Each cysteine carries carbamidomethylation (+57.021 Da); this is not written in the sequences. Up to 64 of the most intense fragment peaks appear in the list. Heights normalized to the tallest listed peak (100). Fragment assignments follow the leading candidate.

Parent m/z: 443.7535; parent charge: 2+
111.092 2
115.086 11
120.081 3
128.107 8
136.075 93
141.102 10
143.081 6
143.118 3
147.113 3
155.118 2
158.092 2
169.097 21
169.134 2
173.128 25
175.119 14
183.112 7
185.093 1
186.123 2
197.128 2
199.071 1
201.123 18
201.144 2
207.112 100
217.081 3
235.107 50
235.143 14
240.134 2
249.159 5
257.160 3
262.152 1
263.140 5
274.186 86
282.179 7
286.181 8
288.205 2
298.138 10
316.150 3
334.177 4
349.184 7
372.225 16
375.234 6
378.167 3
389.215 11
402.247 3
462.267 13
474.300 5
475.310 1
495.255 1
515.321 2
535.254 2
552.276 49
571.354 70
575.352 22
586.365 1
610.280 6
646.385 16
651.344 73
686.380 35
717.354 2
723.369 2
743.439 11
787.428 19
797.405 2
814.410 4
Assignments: 175.119 y1 +R | 288.205 y2 +I | 375.234 y3 +S | 474.300 y4 +V | 571.354 y5 +P | 286.181 y5²⁺ | 686.380 y6 +D | 787.428 y7 +T | 201.123 b2 +VT | 316.150 b3 +D | 158.092 y1-NH3 | 183.112 b2-H2O | 298.138 b3-H2O | 173.128 a2
Candidate: VTDPVSIR (very strong, 99%)
PTMs: none
Formula: C38H67N11O13
Calculated monoisotopic mass: 885.4920 Da
Precursor mass error: +0.5 ppm
Intensity explained: 24%
Bond coverage: 7 of 7
Order taken from the database: none
Probable second peptide in the scan: AYVYDVR/2 at m/z 443.23, with 235.107 b2 | 274.186 y2 | 334.177 b3 | 389.215 y3 | 552.276 y4 | 651.344 y5 | 814.410 y6

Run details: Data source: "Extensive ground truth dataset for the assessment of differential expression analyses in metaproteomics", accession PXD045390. Proteolysis: trypsin. Fragment spectra were generated by HCD and measured on Orbitrap Exploris 480.